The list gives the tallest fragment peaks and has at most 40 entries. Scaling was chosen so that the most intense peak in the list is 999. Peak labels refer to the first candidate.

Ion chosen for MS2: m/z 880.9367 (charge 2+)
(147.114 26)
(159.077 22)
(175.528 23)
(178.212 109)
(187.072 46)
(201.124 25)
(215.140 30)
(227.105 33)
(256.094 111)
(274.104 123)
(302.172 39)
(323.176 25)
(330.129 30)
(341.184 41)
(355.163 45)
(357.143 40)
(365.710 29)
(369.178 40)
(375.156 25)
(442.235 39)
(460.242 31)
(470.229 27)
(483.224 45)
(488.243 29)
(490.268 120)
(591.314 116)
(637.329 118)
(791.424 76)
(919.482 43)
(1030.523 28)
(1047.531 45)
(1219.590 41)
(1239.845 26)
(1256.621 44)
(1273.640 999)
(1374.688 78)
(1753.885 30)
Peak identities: y1 147.114 | y4 490.268 | y5 591.314 | y7 791.424 | y8 919.482 | y8++ 460.242 | y9 1047.531 | y11 1273.640 | y11++ 637.329 | y12 1374.688 | b2 187.072 | b3 274.104 | b5 488.243 | y9-NH3 1030.523 | y11-NH3 1256.621 | b3-H2O 256.094 | b4-H2O 369.178 | b5-H2O 470.229 | a2 159.077 | int. SL 201.124 | int. LT 215.140 | int. PE 227.105 | int. SLT 302.172 | int. PEQ 355.163 | int. PEQQ 483.224
Ranking:
* GESLTPEQQSITSQQK | 99%
Modifications: none | Chemical formula: C72H121N21O30 | Theoretical neutral mass: 1759.8588 Da | Precursor mass error: +0.0 ppm | Share of listed intensity explained: 84% | Cleavages seen: 10 of 15 | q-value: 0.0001 | From protein: Peroxisomal ATPase PEX1 (LOC113493089, A0A7E5VEH8) | Position in protein: 953-968

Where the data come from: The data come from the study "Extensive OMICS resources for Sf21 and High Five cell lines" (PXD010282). The study covers Spodoptera frugiperda and Trichoplusia ni. Experimental condition: strain: High Five; material: cells; extract: tryptic peptides, high pH reversed-phase prefractionated; method: MaxQuant Andromeda peak list, HCD FTMS. The sample was digested using trypsin. Charge deconvolution was applied to those fragments whose charge was readable.